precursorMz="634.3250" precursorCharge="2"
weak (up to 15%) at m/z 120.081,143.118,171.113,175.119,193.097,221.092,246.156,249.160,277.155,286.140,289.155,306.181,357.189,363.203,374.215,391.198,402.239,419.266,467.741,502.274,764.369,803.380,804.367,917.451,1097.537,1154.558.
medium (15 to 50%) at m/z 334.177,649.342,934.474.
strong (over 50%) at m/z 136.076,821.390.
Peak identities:
ion	m/z
y7	821.390
imm Y	136.076
y8	934.474
b3	334.177
y5	649.342
y10	1154.558
y6	764.369
internal YL-CO	249.160
y4	502.274
y9	1097.537
b2	171.113
y1	175.119
y3	374.215
internal YL	277.155
internal GY	221.092
internal GY-CO	193.097
y7-NH3	804.367
y2	246.156
y8++	467.741
y8-NH3	917.451
internal LGD	286.140
a2	143.118
a3	306.181
internal GYLG	391.198
imm F	120.081
y3-NH3	357.189
y7-H2O	803.380
Top hit: LGYLGDFQQAR
P(correct): 99%
Modified residues: none
Calculated mass: 1266.6357 Da
Precursor error: -0.2 ppm
Share of listed intensity explained: 97%
Neutral mass: 1266.635 Da

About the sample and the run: In terms of species, the sample is from Prevotella intermedia ATCC 25611 = DSM 20706. Experimental condition: strain: ATCC 25611. Cleaved with trypsin. The instrument was Orbitrap Fusion Lumos.